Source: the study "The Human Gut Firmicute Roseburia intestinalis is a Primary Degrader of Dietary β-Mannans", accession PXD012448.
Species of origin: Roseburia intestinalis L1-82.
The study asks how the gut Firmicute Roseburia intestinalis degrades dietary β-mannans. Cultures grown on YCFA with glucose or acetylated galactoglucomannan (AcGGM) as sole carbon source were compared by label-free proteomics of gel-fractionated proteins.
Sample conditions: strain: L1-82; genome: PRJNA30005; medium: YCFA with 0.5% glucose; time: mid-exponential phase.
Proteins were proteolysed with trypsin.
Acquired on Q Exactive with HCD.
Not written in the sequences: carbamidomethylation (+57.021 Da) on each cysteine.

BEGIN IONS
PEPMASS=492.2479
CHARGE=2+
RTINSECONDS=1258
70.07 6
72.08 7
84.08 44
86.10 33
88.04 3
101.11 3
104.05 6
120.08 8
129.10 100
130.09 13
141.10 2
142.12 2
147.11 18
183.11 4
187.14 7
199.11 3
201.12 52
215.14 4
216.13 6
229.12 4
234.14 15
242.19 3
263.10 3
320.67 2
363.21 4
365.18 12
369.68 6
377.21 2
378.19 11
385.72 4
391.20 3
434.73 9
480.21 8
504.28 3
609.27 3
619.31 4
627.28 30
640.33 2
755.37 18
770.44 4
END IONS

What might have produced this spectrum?
DLKFDMSK
Match probability: 99%
Close rivals: none found

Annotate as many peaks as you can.
84.08 -> immonium K-NH3 | 86.10 -> immonium L/I | 88.04 -> a1 | 101.11 -> immonium K | 104.05 -> immonium M | 120.08 -> immonium F | 129.10 -> y1-H2O | 130.09 -> y1-NH3 | 147.11 -> y1 | 201.12 -> a2 | 216.13 -> y2-H2O | 229.12 -> b2 | 234.14 -> y2 | 242.19 -> int(LK) | 263.10 -> int(FD) | 365.18 -> y3 | 369.68 -> y6-NH3++ | 378.19 -> y6++ | 391.20 -> int(KFD) | 434.73 -> y7++ | 480.21 -> y4 | 504.28 -> b4 | 609.27 -> y5-H2O | 619.31 -> b5 | 627.28 -> y5 | 755.37 -> y6

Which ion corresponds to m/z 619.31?
The ion b5 gives the peak at m/z 619.31; it corresponds to the first 5 residues (DLKFD), charge 1+.

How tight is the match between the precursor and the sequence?
Using the theoretical m/z of 492.2470, one obtains an error of +1.9 ppm.

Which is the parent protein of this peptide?
Acetyl-CoA acetyltransferase (ROSINTL182_05039, C7G582), residues 337 to 344 (other genes whose proteins hold it: 1).